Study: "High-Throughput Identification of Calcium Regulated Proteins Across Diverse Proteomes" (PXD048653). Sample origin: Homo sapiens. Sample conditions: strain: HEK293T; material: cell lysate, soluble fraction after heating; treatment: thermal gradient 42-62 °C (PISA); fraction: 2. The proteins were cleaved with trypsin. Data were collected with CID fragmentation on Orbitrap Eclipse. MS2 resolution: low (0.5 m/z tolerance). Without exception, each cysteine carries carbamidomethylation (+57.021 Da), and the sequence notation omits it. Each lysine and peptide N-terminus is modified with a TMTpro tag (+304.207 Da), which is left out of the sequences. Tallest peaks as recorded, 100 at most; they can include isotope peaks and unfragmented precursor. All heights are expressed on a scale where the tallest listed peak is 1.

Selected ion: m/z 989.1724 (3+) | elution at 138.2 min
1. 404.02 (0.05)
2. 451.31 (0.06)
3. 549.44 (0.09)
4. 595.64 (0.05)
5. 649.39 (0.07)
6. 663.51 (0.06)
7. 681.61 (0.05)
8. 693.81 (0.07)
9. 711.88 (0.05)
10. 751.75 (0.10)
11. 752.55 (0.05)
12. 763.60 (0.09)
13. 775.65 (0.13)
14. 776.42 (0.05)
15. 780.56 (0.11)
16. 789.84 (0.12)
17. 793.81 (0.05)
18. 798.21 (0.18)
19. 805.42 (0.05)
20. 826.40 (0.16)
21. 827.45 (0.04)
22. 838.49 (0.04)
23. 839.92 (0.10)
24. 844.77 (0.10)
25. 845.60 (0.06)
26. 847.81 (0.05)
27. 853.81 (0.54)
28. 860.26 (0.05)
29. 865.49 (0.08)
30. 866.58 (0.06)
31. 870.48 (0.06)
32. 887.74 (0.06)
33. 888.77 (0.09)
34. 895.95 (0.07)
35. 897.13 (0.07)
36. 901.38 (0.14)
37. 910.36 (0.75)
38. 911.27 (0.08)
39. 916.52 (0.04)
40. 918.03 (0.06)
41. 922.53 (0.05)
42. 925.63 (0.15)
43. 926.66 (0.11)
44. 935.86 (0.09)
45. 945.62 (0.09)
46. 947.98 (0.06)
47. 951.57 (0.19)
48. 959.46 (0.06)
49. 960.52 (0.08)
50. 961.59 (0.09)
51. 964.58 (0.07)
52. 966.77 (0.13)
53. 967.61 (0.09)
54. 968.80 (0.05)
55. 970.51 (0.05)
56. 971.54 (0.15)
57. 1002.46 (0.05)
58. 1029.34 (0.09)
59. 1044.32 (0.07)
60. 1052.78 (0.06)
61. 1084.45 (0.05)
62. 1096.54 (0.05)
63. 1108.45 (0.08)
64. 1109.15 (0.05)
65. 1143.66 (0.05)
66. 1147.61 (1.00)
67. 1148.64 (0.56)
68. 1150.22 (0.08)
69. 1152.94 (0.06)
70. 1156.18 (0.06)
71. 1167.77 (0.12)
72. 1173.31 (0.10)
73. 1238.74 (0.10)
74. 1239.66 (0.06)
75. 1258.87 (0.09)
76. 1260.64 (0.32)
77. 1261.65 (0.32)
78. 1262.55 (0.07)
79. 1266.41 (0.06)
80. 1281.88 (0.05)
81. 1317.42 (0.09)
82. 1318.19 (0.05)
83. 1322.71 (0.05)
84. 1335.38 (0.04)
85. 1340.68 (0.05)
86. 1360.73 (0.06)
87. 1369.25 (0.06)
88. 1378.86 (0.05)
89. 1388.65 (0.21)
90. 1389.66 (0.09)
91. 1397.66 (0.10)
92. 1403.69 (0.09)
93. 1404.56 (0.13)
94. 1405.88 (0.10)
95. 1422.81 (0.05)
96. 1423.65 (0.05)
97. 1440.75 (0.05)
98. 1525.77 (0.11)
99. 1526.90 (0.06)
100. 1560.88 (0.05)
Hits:
1. VMQYVNGAATTHQLPVAEAMLTCR, probability 99%
Elemental formula: C121[13C]7H210N34[15N]2O38S3; Precursor mass error: +0.3 ppm; Explained intensity: 53%; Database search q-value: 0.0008; Source protein: Phosphofurin acidic cluster sorting protein 1 (PACS1, Q6VY07); Residues: 710-733; Measured neutral mass: 2964.495 Da; Residues the ladder does not order: M2-Q3, N6-G7, P15-V16, A17-M20, L21-R24
Fragment matches: y10 (1147.61); b14++ (910.36); y10 13C (1148.64); b13++ (853.81); y11 (1260.64); y11 13C (1261.65); y12 (1388.65); y8 (951.57); b4 (826.40); b5 (925.63); b12++ (789.84); b8 (1167.77); b5 13C (926.66); y13 (1525.77); b12-H2O++ (780.56); b9 (1238.74); b13-H2O++ (844.77); y17++ (935.86); y4 (549.44); y12 13C (1389.66); y13++ (763.60); b3 (663.51); b9 13C (1239.66); y13 13C (1526.90); b7 (1096.54); y23++ (1281.88); b10-NH3 (1322.71); b11 (1440.75); b11-H2O (1422.81); b4 13C (827.45)